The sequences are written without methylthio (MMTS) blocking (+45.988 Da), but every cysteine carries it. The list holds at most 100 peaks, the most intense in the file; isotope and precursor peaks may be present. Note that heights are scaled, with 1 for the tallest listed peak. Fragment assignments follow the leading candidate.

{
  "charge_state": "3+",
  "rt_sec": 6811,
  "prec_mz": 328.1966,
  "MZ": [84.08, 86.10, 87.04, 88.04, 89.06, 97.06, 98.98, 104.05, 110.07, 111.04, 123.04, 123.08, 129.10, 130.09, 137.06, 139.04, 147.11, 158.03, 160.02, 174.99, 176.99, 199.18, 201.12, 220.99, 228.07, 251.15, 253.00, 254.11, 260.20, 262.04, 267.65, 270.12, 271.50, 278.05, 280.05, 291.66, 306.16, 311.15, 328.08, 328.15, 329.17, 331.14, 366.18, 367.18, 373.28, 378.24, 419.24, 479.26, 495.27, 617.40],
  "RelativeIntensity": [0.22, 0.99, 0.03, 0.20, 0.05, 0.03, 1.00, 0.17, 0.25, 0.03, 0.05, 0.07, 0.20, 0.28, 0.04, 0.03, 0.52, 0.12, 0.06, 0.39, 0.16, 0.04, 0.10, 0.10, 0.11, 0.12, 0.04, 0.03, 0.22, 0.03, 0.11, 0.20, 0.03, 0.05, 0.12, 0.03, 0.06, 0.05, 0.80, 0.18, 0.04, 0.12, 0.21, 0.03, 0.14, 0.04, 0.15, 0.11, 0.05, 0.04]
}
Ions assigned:
m/z 147.11: y1
m/z 260.20: y2
m/z 373.28: y3
m/z 617.40: y5
m/z 366.18: b3
m/z 479.26: b4
m/z 129.10: y1-H2O
m/z 130.09: y1-NH3
m/z 88.04: a1
m/z 201.12: a2
m/z 251.15: internal LH
m/z 495.27: internal LHLM
m/z 84.08: immonium K-NH3
m/z 86.10: immonium L/I
m/z 104.05: immonium M
m/z 110.07: immonium H
m/z 367.18: b3 M+1
Sequences that fit:
1) DLHLMLIK - 99%
Modifications: none | Formula: C45H79N11O11S | Calculated monoisotopic mass: 981.5681 Da | Precursor error: -0.2 ppm | Matched intensity: 47% | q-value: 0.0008 | Order not shown by the fragments: D1-H3

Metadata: The sample was taken from Saccharomyces cerevisiae. The sample: material: whole cell lysate, affinity pulldown eluate; medium: YPD; time: mid-exponential phase. Cleavage enzyme: trypsin. Data were collected on Q Exactive.